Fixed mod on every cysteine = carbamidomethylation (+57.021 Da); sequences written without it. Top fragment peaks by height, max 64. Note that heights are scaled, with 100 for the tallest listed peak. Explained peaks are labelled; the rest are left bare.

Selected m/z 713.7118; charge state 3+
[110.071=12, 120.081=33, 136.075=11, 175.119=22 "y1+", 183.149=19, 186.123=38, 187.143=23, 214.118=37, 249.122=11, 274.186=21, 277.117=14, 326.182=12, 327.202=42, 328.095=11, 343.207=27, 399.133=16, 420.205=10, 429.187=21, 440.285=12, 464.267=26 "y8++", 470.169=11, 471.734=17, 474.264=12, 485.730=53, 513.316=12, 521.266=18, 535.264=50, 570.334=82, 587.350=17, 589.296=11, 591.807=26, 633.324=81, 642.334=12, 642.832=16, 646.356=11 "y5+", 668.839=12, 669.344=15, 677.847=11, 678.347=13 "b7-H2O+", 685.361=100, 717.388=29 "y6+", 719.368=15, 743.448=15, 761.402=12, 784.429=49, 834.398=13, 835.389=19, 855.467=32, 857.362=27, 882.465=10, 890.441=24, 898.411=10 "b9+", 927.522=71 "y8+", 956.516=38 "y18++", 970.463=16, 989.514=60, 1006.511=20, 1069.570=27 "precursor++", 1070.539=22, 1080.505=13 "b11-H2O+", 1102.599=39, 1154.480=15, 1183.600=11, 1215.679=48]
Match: EPTPSIASDISLPIATQELR at M+1
Certainty: 75%
Alternative assignments: other (25%)
Observed mass: 2138.114 Da (M+1 peak)

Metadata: Sample source (organism): Homo sapiens. The protease used was trypsin. How were the ions fragmented? By HCD.